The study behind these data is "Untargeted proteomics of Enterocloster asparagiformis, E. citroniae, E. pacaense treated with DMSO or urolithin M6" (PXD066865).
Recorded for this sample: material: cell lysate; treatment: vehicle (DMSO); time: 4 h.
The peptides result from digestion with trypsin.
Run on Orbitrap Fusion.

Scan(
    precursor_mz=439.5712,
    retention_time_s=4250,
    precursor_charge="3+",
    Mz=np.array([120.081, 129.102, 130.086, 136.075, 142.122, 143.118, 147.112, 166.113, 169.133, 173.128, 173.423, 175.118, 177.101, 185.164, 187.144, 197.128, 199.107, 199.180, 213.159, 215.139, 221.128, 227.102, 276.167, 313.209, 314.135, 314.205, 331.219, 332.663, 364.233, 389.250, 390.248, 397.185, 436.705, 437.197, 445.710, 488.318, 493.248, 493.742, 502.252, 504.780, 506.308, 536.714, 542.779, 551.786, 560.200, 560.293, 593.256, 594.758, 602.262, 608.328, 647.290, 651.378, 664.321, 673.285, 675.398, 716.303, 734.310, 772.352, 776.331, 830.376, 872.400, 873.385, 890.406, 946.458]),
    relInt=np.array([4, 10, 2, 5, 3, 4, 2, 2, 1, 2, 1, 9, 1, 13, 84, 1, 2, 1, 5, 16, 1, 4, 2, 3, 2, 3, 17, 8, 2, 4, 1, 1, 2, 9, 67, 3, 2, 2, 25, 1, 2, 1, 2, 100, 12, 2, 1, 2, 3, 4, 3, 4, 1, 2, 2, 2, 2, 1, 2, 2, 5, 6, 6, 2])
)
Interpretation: TIVLPESMDRR (99%)
Modified residues: none | Calculated mass: 1315.6918 Da | Precursor mass error: -0.0 ppm | Explained intensity: 85% | Bonds covered: 8 of 10 | Observed mass: 1315.692 Da | Order not fixed by the main ion series: S7-D9
Peak annotations: 166.113 = y2++, 175.118 = y1, 185.164 = internal IV-CO, 187.144 = a2, 197.128 = b2-H2O, 199.107 = internal PE-CO, 213.159 = internal IV, 215.139 = b2, 227.102 = internal PE, 313.209 = y2-H2O, 314.135 = internal PES, 314.205 = b3, 331.219 = y2, 332.663 = y5++, 397.185 = y6++, 436.705 = y7-H2O++, 437.197 = y7-NH3++, 445.710 = y7++, 493.248 = y8-H2O++, 493.742 = y8-NH3++, 502.252 = y8++, 542.779 = y9-H2O++, 551.786 = y9++, 560.200 = internal PESMD, 608.328 = y10++, 647.290 = y5-NH3, 664.321 = y5, 716.303 = internal PESMDR, 776.331 = y6-NH3, 872.400 = y7-H2O, 873.385 = y7-NH3, 890.406 = y7